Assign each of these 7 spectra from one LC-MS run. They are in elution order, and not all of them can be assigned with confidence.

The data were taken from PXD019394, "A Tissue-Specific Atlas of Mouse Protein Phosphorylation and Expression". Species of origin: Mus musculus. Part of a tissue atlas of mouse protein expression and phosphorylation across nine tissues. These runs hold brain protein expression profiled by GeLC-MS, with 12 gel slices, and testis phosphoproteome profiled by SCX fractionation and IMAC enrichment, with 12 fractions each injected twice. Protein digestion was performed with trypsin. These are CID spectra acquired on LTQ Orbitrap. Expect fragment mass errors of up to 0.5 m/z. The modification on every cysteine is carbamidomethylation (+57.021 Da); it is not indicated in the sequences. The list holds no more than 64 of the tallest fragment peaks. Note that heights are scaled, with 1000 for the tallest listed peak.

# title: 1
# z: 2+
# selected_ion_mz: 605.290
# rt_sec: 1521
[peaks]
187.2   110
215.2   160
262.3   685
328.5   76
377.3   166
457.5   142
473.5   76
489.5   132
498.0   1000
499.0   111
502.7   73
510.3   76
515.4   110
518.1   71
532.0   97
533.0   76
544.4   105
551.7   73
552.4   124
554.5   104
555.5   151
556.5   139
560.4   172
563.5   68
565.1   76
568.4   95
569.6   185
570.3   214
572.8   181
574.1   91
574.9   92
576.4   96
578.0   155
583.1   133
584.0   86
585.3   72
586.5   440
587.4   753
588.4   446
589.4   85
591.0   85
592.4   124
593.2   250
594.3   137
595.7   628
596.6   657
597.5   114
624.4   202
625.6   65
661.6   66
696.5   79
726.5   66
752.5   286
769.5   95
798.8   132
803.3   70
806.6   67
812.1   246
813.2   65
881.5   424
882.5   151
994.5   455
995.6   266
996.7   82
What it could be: {"TLLEQNM[Oxidation]ESK selected as M+1": "highly likely"}
Elemental formula: C49H85N13O20S | Calculated monoisotopic mass: 1207.5755 Da | Backbone bonds with an ion: 6 of 9 | Observed mass: 1208.565 Da (M+1 peak)
Assignments:
a2	187.2
b2	215.2
b3	328.5
b4	457.5
y8^2+	498.0
y4	510.3
y9^2+	554.5
b5-NH3	568.4
b5	585.3
p-H2O^2+	595.7
y5	624.4
y6	752.5
y7	881.5
y7 isotope	882.5
y8	994.5
y8 isotope	995.6

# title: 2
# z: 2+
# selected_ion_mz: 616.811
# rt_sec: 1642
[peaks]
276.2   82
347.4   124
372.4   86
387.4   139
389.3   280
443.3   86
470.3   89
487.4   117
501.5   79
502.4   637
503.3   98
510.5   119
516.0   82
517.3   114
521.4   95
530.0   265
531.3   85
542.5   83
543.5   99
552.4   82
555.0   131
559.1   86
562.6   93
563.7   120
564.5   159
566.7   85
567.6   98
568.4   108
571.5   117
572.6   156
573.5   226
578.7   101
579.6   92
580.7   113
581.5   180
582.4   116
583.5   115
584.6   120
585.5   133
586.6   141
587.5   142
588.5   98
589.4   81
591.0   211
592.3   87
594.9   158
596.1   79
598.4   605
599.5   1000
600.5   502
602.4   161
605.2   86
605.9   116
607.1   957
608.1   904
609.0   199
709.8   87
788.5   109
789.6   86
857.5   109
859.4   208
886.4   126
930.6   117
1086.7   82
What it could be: {"SSQAAQELAAEK": "almost certain"}
Elemental formula: C50H85N15O21 | Calculated monoisotopic mass: 1231.6044 Da | Backbone bonds with an ion: 8 of 11 | Observed mass: 1231.607 Da
Assignments:
y2	276.2
y3	347.4
y10^2+	530.0
y5	531.3
b6 or y11^2+	573.5
y7	788.5
y8	859.4
b9	886.4
y9	930.6
b11	1086.7

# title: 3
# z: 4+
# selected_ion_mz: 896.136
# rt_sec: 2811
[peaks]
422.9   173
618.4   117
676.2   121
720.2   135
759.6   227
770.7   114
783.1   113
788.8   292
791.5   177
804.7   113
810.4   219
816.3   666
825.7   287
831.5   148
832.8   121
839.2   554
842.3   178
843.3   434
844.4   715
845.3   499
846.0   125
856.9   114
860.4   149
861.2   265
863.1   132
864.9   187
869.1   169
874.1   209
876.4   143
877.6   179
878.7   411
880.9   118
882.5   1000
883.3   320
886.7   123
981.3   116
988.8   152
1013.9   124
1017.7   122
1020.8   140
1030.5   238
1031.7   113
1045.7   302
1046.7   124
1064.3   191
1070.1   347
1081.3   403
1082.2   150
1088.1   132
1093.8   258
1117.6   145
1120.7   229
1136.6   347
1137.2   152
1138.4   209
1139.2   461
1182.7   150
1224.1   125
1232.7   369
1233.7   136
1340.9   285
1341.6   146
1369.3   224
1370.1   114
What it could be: {"SSHQ[Deamidated]DATDPEALWGVHQTEADSTSEGPEDEAQR": "about even", "SSHQDATDPEALWGVHQTEADSTSEGPEDEAQR selected as M+1": "less likely"}
The 1 Da shift has two readings: isotope or deamidation.
Observed mass: 3580.515 Da
Assignments (top candidate):
y5	618.4
b13^2+	720.2
b8	843.3
y7	844.4
y7 isotope	845.3
y9	1030.5
y9 isotope	1031.7
b30^3+	1070.1
b20^2+	1081.3
y10	1117.6
y31^3+ or b32^3+	1136.6
b21^2+	1139.2
b22^2+	1182.7
b23-H2O^2+	1224.1
b23^2+	1232.7

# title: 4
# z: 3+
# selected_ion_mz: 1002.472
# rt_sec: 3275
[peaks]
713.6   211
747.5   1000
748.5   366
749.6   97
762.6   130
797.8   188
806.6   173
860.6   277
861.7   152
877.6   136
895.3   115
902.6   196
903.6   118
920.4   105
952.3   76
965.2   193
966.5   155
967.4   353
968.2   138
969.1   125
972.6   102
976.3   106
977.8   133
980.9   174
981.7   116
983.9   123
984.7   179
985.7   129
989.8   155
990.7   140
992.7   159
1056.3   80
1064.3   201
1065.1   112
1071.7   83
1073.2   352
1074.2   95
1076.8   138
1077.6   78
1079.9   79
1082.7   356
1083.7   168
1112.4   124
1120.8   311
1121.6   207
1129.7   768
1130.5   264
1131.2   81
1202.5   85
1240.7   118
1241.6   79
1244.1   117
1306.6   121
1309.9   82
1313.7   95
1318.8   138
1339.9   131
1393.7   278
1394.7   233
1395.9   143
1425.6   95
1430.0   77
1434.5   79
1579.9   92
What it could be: {"VNRPGWNEEDDISVSDDSELPTSTTLK selected as M+1": "less likely", "VNRPGWN[Deamidated]EEDDISVSDDSELPTSTTLK": "less likely", "VN[Deamidated]RPGWNEEDDISVSDDSELPTSTTLK": "less likely"}
Observed mass: 3004.394 Da (M+1 peak)
Assignments (top candidate):
b12^2+	713.6
y7	747.5
y7 isotope	748.5
b14^2+	806.6
y8	860.6
y8 isotope	861.7
b17^2+	965.2
y9-NH3	972.6
y9	989.8
b19^2+	1073.2
b20-H2O^2+	1120.8
b20^2+	1129.7
y12	1306.6
b24-H2O^2+	1313.7
y13	1393.7
y13 isotope	1394.7
b12	1425.6
b26^2+	1430.0
y15	1579.9

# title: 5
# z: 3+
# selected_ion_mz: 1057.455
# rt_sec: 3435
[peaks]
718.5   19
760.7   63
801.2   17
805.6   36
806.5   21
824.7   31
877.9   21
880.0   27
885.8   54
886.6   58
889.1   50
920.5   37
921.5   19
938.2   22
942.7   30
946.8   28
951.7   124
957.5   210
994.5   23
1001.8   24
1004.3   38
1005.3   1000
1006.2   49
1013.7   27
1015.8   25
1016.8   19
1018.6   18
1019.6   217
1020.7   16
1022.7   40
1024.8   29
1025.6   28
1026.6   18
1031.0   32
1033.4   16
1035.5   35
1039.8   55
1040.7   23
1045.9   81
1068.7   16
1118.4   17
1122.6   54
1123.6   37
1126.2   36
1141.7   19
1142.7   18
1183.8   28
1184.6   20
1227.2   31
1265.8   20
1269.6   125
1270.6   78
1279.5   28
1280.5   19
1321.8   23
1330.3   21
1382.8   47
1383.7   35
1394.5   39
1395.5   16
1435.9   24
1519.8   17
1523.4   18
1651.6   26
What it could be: unknown
Observed mass: 3169.343 Da

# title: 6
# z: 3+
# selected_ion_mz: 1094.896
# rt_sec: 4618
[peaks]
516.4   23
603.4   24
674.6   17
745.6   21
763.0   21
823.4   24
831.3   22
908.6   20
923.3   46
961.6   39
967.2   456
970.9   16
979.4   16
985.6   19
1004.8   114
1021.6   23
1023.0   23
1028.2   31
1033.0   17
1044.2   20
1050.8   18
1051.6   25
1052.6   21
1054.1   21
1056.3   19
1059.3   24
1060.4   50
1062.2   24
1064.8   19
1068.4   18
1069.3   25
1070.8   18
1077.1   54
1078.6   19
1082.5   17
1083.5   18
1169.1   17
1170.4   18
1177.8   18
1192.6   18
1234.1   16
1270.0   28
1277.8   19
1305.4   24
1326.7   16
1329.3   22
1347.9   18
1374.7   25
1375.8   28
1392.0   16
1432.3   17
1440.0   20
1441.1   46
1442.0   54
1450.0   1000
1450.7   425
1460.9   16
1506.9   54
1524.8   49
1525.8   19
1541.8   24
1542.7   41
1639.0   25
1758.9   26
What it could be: not identified
Observed mass: 3281.666 Da

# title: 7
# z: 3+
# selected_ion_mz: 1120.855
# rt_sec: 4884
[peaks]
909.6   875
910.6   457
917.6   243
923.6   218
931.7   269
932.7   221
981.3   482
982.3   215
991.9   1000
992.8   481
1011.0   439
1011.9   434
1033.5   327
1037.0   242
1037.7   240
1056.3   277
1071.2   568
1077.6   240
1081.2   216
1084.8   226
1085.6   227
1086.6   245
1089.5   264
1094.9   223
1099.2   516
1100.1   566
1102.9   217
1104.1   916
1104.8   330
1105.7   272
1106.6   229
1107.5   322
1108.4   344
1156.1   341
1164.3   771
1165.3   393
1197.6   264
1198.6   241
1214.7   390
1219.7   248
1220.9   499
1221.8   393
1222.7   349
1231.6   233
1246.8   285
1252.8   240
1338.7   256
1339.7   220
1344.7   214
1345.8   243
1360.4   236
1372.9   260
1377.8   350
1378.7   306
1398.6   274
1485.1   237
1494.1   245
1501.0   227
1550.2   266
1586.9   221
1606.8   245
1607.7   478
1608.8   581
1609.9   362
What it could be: {"FPQQDWDDTPFPQGIELFCQPGGWHLSR selected as M+2": "more likely than not", "FPQQDWDDTPFPQ[Deamidated]GIELFCQPGGWHLSR selected as M+1": "less likely", "FPQQ[Deamidated]DWDDTPFPQGIELFCQPGGWHLSR selected as M+1": "less likely"}
The 1 Da shift has two readings: isotope or deamidation.
Observed mass: 3359.543 Da (M+2 peak)
Assignments (top candidate):
y8	909.6
y8 isotope	910.6
b7	917.6
y17^2+	991.9
y20^2+	1164.3
y10	1197.6
y10 isotope	1198.6
y11	1344.7
b11	1377.8
b11 isotope	1378.7
y25^2+	1494.1
y13	1586.9